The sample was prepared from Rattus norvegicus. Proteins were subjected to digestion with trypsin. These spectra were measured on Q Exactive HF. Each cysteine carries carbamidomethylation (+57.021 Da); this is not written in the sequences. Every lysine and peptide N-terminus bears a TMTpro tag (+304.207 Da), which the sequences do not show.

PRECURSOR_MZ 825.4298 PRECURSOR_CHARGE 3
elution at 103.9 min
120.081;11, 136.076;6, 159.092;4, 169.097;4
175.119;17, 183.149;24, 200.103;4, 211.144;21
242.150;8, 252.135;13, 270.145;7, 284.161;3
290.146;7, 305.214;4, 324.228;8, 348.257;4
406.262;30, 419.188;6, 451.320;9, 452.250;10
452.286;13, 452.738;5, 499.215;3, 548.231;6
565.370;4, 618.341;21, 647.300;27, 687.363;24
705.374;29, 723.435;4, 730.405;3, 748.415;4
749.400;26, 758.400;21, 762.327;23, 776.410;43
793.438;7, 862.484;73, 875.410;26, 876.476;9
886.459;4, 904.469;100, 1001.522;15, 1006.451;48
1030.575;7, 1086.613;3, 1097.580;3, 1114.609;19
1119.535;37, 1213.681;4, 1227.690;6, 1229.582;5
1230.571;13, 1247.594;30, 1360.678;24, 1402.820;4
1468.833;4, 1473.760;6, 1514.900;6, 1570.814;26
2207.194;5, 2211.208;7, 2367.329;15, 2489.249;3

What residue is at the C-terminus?
Arginine, i.e. R.

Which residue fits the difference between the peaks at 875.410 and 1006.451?
Peak-to-peak difference 131.041; matches methionine (M), residue mass 131.040.

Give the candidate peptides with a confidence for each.
1) TPDSAQPLLQLMLDVEEDR [confident]

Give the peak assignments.
175.119 y1, 183.149 internal PL-CO, 200.103 internal AQ, 211.144 internal PL, 242.150 internal LQ, 290.146 y2, 305.214 whole tag, 324.228 internal PLL, 406.262 b1, 419.188 y3, 452.286 internal QPLL, 499.215 internal PDSAQ, 548.231 y4, 565.370 internal PLLQL, 618.341 b3, 647.300 y5, 687.363 b4-H2O, 705.374 b4, 748.415 a5, 758.400 b5-H2O, 762.327 y6, 776.410 b5, 875.410 y7, 876.476 a6, 886.459 b6-H2O, 904.469 b6, 1001.522 b7, 1006.451 y8, 1086.613 a8, 1097.580 b8-NH3, 1114.609 b8, 1119.535 y9, 1227.690 b9, 1229.582 y10-H2O, 1230.571 y10-NH3, 1247.594 y10, 1360.678 y11, 1468.833 b11, 1473.760 y12, 1570.814 y13

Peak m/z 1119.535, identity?
The peak at m/z 1119.535 is the ion y9, which here means the last 9 residues (LMLDVEEDR), charge 1+.

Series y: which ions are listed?
y1, y2, y3, y4, y5, y6, y7, y8, y9, y10, y11, y12 and y13.

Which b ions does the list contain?
b1, b3, b4, b5, b6, b7, b8, b9 and b11.

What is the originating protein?
Receptor-type tyrosine-protein phosphatase R (Ptprr, O08617), residues 556 to 574.